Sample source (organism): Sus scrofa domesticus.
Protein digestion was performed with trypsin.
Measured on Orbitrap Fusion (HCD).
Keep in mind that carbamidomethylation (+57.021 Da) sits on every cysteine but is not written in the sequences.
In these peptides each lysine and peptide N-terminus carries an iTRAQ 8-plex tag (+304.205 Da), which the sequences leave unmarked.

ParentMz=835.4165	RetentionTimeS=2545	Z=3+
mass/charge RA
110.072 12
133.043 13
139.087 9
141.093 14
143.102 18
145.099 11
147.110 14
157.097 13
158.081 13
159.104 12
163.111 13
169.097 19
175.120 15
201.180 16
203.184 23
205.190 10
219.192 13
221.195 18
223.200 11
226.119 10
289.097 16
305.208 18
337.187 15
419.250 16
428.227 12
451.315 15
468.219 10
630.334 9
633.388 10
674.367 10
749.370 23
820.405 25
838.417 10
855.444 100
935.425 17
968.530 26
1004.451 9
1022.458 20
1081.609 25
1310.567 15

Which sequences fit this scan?
NTNDAN[Deamidated]SCQIIIPQNQVNR (very strong, 99%)

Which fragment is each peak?
855.444 y7, 968.530 y8, 820.405 b5, 1081.609 y9, 749.370 b4, 1022.458 b7, 935.425 b6, 289.097 CQ internal, 419.250 b1, 175.120 y1, 1310.567 b9, 133.043 imm(C(cam)), 428.227 y7^2+, 838.417 y7-17, 468.219 PQNQ internal, 226.119 PQ internal, 1004.451 b7-18, 630.334 y5

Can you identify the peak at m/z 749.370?
The m/z 749.370 peak is b4, meaning the first 4 residues (NTND), charge 1+.